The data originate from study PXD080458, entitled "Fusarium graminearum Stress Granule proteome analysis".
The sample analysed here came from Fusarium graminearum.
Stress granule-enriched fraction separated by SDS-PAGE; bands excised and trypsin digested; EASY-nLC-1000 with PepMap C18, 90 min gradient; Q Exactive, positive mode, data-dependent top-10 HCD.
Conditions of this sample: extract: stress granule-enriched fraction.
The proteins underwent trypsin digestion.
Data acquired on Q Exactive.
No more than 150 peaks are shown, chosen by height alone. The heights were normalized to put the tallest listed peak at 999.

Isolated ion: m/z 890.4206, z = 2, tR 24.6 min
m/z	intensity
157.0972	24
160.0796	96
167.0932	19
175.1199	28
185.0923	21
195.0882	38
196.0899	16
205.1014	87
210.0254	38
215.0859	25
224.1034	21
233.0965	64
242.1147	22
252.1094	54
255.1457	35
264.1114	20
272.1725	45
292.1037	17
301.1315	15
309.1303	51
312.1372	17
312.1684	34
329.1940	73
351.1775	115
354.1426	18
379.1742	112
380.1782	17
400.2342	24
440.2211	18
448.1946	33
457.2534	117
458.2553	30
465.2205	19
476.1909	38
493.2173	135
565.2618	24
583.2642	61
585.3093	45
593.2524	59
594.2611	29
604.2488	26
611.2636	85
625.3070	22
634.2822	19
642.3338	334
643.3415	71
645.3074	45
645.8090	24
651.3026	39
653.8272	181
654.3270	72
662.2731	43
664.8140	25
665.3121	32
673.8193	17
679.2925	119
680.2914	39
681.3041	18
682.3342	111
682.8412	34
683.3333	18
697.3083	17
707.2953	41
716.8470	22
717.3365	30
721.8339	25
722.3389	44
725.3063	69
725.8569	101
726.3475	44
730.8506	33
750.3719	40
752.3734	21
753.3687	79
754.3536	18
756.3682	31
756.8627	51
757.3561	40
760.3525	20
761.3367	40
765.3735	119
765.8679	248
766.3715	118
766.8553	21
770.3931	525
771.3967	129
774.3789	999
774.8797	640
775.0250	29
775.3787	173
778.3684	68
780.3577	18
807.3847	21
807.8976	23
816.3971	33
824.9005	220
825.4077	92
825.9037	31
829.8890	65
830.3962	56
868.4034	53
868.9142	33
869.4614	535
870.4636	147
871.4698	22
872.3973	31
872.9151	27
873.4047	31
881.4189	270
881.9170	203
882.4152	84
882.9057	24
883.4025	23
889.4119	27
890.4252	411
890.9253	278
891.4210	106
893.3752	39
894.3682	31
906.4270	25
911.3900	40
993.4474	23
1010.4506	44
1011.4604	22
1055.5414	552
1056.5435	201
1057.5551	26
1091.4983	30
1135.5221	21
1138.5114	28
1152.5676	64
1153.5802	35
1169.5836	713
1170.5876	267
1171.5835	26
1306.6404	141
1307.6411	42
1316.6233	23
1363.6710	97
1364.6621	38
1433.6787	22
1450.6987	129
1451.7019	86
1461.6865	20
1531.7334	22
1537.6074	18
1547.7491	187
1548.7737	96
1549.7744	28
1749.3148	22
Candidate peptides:
1. MTPSGHNWVQGQGAGPR [99%]
Formula: C75H114N26O23S; Calculated mass: 1778.8271 Da; Precursor error: -0.2 ppm; Cleavages seen: 16 of 16; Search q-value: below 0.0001
Assigned peaks: PS-CO internal at 157.10; GH-CO internal at 167.09; y1 at 175.12; PS internal at 185.09; GH internal at 195.09; a2 at 205.10; b2-H2O at 215.09; PSG-H2O internal at 224.10; b2 at 233.10; PSG internal at 242.11; HN internal at 252.11; y2-NH3 at 255.15; y2 at 272.17; NW internal at 301.13; GHN internal at 309.13; b3-H2O at 312.14; y3-NH3 at 312.17; y3 at 329.19; PSGH internal at 379.17; PSGH internal iso1 at 380.18; y4 at 400.23; y5-NH3 at 440.22; y5 at 457.25; y5 iso1 at 458.26; PSGHN internal at 493.22; a6 at 583.26; y6 at 585.31; b6-H2O at 593.25; b6-H2O iso1 at 594.26; b6 at 611.26; y7-NH3 at 625.31; y7 at 642.33; y7 iso1 at 643.34; y12-NH3^2+ at 645.31; y12-NH3^2+ iso1 at 645.81; y12^2+ at 653.83; y12^2+ iso1 at 654.33; y13-NH3^2+ at 673.82; PSGHNW internal at 679.29; PSGHNW internal iso1 at 680.29; y13^2+ at 682.33; y13^2+ iso1 at 682.84; a7 at 697.31; b7-H2O at 707.30; y14-H2O^2+ at 716.85; b7 at 725.31; y14^2+ at 725.86; y8-NH3 at 753.37; y15-H2O^2+ at 765.37; y15-NH3^2+ at 765.87; y15-NH3^2+ iso1 at 766.37; y8 at 770.39; y8 iso1 at 771.40; y15^2+ at 774.38; y15^2+ iso1 at 774.88; y15^2+ iso2 at 775.38; y16-NH3^2+ at 816.40; y16^2+ at 824.90; y16^2+ iso1 at 825.41; y16^2+ iso2 at 825.90; y9 at 869.46; y9 iso1 at 870.46; y9 iso2 at 871.47; prec-H2O^2+ at 881.42; prec-H2O^2+ iso1 at 881.92; prec-H2O^2+ iso2 at 882.42; prec^2+ at 890.43; prec^2+ iso1 at 890.93; prec^2+ iso2 at 891.42; b8-H2O at 893.38; b8 at 911.39; b9 at 1010.45; b9 iso1 at 1011.46; y10 at 1055.54; y10 iso1 at 1056.54; y10 iso2 at 1057.56; b10 at 1138.51; y11-NH3 at 1152.57; y11-NH3 iso1 at 1153.58; y11 at 1169.58; y11 iso1 at 1170.59; y11 iso2 at 1171.58; y12 at 1306.64; y12 iso1 at 1307.64; y13 at 1363.67; y14-NH3 at 1433.68; y14 at 1450.70; y14 iso1 at 1451.70; y15 at 1547.75